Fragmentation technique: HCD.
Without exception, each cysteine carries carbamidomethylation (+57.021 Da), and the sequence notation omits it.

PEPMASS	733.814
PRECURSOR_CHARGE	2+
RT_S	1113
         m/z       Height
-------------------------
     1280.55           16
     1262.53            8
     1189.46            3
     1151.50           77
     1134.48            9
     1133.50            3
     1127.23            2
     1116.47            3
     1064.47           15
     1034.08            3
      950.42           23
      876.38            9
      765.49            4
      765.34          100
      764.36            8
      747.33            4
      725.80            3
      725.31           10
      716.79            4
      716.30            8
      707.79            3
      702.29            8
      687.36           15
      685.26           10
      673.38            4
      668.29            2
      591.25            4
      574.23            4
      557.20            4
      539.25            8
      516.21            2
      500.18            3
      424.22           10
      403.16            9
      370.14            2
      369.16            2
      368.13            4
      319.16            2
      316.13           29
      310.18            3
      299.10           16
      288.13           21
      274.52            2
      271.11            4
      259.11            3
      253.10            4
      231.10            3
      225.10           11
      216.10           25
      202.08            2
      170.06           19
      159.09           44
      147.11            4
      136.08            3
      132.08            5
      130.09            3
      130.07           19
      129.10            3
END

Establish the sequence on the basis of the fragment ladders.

At charge 2+, a precursor m/z of 733.814 gives a neutral mass of 1465.613 Da.

y series, read from the C-terminus, starting from water plus a proton (19.018):
y1 147.11: +128.09 = K
y2 310.18: +163.07 = Y
y3 424.22: +114.04 = N
y4 539.25: +115.03 = maybe D
y5 668.29: +129.04 = E
y6 765.34: +97.05 = P
y8 950.42: +185.08 = a mass that would fit A + N, or G + Q
y9 1064.47: +114.05 = N
y10 1151.50: +87.03 = S
y11 1280.55: +129.05 = E
MH+ exceeds the last y ion by 186.07, corresponding to W

Stepping through the b ions from the N-terminus, beginning from a proton (1.007):
b2 316.13: +315.12 = a mass that would fit E + W
b3 403.16: +87.03 = S
b5 574.23: +171.07 = a mass that would fit G + N
b6 702.29: +128.06 = Q

Given the precursor mass, the b ion at 574.23 and the y ion at 950.42 break bonds that are 57.02 apart: G

Sequence with mass gaps: WESNGQPE[115.03]NYK.

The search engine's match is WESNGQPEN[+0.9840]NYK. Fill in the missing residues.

115.03 Da is N[+0.9840], whose residues add up to 115.027.
Peptide mass: 1465.611 Da (calculated).

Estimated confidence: 98%
Matched peaks: 147.11 (y1), 310.18 (y2), 424.22 (y3), 539.25 (y4), 668.29 (y5), 765.34 (y6), 950.42 (y8), 1064.47 (y9), 1151.50 (y10), 1280.55 (y11), 316.13 (b2), 403.16 (b3), 574.23 (b5), 702.29 (b6), 129.10 (y1-H2O), 130.09 (y1-NH3), 747.33 (y6-H2O), 876.38 (y7-NH3), 1133.50 (y10-H2O), 1134.48 (y10-NH3), 1262.53 (y11-H2O), 500.18 (b4-NH3), 557.20 (b5-NH3), 685.26 (b6-NH3), 288.13 (a2), 725.31 (parent-NH3 2+), 202.08 (int. SN), 259.11 (int. SNG), 136.08 (imm Y), 159.09 (imm W)